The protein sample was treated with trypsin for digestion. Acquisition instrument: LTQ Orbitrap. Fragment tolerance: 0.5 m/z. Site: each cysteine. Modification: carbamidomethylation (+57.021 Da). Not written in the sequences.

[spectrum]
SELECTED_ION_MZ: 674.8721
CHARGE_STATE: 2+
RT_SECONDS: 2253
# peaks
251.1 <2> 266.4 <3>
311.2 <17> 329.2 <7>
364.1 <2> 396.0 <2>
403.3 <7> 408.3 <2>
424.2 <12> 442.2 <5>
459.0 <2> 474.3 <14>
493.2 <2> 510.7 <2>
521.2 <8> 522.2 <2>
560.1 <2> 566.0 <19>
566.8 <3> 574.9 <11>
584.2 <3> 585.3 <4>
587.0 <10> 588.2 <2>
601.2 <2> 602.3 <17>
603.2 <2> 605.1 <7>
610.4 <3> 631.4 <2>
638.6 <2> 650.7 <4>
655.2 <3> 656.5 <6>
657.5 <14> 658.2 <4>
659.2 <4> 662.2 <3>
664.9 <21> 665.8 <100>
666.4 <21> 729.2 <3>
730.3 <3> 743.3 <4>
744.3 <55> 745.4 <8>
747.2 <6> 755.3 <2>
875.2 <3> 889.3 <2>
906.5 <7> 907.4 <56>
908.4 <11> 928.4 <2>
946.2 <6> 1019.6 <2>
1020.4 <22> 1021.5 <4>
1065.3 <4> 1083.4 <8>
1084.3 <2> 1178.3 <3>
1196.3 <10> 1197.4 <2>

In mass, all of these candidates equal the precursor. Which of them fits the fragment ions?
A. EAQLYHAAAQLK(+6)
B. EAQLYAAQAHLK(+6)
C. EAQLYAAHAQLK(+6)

Final answer: B, EAQLYAAQAHLK(+6). Number of matched b and y ions: 12 for A, 18 for B and 14 for C.

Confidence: near certain
Assigned peaks: 403.3 y3 | 474.3 y4 | 602.3 y5 | 744.3 y7 | 907.4 y8 | 1020.4 y9 | 510.7 y9 2+ | 574.9 y10 2+ | 610.4 y11 2+ | 329.2 b3 | 442.2 b4 | 605.1 b5 | 747.2 b7 | 875.2 b8 | 946.2 b9 | 1083.4 b10 | 1196.3 b11 | 584.2 y5-H2O | 585.3 y5-NH3 | 889.3 y8-H2O | 311.2 b3-H2O | 424.2 b4-H2O | 587.0 b5-H2O | 658.2 b6-H2O | 659.2 b6-NH3 | 729.2 b7-H2O | 928.4 b9-H2O | 1065.3 b10-H2O | 1178.3 b11-H2O | 665.8 parent-H2O 2+ | 603.2 y5 M+1 | 745.4 y7 M+1 | 908.4 y8 M+1 | 1021.5 y9 M+1 | 1084.3 b10 M+1 | 1197.4 b11 M+1